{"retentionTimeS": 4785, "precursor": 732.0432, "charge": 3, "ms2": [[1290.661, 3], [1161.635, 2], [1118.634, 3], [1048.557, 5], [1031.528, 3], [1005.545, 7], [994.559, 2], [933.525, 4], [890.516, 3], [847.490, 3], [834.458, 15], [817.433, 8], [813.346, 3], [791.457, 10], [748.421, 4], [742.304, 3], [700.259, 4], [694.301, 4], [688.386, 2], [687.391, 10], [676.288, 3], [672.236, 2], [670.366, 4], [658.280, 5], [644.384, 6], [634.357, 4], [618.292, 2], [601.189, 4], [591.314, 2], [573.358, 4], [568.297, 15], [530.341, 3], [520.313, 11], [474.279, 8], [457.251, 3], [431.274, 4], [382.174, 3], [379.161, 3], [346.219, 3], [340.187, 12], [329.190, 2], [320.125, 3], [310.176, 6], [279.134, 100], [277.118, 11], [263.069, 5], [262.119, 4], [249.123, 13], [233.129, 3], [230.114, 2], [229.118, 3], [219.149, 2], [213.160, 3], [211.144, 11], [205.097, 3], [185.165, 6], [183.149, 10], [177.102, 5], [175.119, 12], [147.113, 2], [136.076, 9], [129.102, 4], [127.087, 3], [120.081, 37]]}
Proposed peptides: {"FESTTGAPLELDVFNVQK[Carbamyl]R": "90%"}
Mods: carbamylation on K18
Calculated monoisotopic mass: 2193.1066 Da
Error: +0.5 ppm
Explained intensity: 39%
Bond coverage: 11 of 18
From protein: Alanine--tRNA ligase (PTSG_10699, F2UQ47)
Residues: 554-572
Taxon: Salpingoeca rosetta
Measured neutral mass: 2193.108 Da
Explained peaks:
120.081: imm(F)
834.458: y6
568.297: internal PLELD
249.123: a2
340.187: internal PLE
175.119: y1
277.118: b2
687.391: y5
474.279: y3
817.433: y6-NH3
1048.557: y8
670.366: y5-NH3
933.525: y7
694.301: b7
457.251: y3-NH3
1031.528: y8-NH3
676.288: b7-H2O
346.219: y2
1290.661: y10
230.114: internal TGA
329.190: y2-NH3
1161.635: y9

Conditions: The proteins were cleaved with trypsin.